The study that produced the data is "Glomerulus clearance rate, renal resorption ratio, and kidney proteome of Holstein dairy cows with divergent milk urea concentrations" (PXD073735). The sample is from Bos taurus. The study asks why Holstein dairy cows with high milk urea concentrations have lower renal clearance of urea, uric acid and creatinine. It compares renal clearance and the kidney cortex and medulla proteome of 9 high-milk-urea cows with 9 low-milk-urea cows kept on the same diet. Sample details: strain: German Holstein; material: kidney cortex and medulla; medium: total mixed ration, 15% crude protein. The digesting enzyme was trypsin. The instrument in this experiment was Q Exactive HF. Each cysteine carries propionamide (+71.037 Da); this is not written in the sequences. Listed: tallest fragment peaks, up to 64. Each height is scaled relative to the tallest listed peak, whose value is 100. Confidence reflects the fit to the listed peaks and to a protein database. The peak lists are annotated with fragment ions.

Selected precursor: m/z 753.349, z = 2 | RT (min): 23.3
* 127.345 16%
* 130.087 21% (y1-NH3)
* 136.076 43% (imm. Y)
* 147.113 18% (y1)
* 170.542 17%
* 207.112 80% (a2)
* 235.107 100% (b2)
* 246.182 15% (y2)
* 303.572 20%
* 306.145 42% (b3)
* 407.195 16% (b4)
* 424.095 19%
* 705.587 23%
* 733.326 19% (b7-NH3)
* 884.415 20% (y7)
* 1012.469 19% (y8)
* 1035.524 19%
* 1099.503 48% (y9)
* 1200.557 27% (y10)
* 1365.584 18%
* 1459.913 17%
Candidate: AYATSQQM[Oxidation]YEAVK
Certainty: 0.99
PTMs: oxidation on M8; Theoretical neutral mass: 1504.6868 Da; Share of listed intensity explained: 76%; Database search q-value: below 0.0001; Residues the ladder does not order: A1-Y2, Q7-A11